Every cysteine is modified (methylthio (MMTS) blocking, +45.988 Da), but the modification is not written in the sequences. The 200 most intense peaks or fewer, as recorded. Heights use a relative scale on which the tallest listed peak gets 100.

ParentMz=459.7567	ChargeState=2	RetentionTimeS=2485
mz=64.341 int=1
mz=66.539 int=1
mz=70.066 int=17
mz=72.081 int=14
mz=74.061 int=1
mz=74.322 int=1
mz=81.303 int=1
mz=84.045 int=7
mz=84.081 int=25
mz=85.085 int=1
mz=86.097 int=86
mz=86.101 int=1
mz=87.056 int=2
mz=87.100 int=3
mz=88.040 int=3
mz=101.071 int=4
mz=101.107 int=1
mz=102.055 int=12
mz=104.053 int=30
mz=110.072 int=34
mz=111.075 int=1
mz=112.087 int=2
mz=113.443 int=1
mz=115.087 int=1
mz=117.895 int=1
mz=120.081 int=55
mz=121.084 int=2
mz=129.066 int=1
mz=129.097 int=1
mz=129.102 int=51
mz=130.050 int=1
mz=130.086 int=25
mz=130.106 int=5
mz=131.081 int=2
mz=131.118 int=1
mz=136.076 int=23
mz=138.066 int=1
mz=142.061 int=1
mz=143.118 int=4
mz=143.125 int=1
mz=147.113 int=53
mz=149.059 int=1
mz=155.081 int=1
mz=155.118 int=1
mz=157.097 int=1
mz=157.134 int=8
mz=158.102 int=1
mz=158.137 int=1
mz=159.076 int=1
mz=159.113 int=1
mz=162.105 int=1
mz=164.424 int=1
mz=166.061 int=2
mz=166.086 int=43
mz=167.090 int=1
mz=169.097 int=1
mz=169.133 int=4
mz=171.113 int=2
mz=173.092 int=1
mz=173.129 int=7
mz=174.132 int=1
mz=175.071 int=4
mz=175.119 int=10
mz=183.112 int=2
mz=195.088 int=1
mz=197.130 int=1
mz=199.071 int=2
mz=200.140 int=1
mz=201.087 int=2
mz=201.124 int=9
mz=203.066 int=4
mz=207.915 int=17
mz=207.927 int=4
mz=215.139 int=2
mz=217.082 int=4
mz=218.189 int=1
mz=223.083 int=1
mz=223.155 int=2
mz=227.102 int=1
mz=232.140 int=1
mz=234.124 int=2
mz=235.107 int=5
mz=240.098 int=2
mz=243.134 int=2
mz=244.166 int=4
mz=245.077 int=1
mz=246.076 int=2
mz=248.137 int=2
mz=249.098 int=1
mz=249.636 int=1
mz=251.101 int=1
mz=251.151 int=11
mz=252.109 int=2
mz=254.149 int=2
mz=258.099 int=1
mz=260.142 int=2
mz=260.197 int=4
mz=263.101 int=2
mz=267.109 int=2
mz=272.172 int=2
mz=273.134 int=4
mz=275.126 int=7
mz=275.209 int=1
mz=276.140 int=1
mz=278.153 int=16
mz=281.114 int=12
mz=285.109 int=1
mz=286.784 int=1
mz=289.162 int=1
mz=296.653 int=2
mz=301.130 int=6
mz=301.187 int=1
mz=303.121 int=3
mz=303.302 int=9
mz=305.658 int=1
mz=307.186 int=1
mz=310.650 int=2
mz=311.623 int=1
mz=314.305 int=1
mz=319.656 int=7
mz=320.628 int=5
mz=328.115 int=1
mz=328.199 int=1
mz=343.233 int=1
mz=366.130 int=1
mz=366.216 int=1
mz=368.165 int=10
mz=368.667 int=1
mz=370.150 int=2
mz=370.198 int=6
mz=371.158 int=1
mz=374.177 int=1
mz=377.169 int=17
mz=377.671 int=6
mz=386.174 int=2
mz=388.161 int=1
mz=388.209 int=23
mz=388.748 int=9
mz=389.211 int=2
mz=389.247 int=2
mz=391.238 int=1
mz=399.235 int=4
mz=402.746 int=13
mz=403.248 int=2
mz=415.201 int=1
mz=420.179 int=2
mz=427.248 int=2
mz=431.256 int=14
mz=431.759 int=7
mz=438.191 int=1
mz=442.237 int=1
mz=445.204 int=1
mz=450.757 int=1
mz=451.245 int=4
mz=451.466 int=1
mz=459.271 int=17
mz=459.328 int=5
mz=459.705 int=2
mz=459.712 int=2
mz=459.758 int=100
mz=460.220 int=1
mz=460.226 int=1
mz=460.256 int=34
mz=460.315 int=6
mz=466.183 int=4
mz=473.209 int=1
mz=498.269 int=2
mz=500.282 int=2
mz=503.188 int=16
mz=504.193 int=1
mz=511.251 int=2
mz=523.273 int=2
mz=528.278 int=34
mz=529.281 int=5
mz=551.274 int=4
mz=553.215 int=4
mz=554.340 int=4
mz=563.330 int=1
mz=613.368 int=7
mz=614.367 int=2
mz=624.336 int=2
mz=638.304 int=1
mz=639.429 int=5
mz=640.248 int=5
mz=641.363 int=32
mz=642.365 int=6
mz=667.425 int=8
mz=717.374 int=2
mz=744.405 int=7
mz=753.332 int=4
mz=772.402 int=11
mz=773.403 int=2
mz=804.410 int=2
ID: RLEEIMK
Posterior probability: 60%
Next best: none found
Fragment assignments: 459.758 is p^2+; 86.097 is Imm-L/I; 147.113 is y1; 129.102 is y1-H2O; 460.256 is p^2+ M+1; 528.278 is b4; 641.363 is b5; 104.053 is Imm-M; 130.086 is y1-NH3; 84.081 is Imm-K-NH3; 278.153 is y2; 102.055 is Imm-E; 772.402 is b6; 84.045 is Imm-E-H2O; 613.368 is a5; 744.405 is a6; 642.365 is b5 M+1; 529.281 is b4 M+1; 130.106 is y1-H2O M+1; 451.245 is p-NH3^2+; 399.235 is b3; 87.100 is Imm-L/I M+1; 614.367 is a5 M+1; 500.282 is a4; 624.336 is b5-NH3; 112.087 is Imm-R-NH3; 773.403 is b6 M+1; 260.142 is y2-H2O; 511.251 is b4-NH3; 391.238 is y3; 101.107 is Imm-K; 450.757 is p-H2O^2+; 374.177 is int. EIM; 85.085 is Imm-K-NH3 M+1

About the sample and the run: Sample origin: Mus musculus. The study asks how Fgf/Erk signalling inhibition in mouse trophoblast stem cells turns the repressor Erf into a partner of the NCoR1/2 co-repressor complex to drive differentiation. Flag-tagged Erf or Tbl1x was pulled down from nuclear extracts of PD0325901-treated cells and interactors were identified by mass spectrometry. These two runs are Tbl1x-3xFlag pull-downs after PD treatment. The sample: strain: TSGFP trophoblast stem cell line; material: trophoblast stem cells; genotype: Tbl1x-3xFlag overexpression; treatment: PD0325901; dose: 3 µM; extract: anti-FLAG co-immunoprecipitation of nuclear extract, on-bead digest; method: Q Exactive HF. Proteolysis was carried out with trypsin. The fragments were produced by HCD.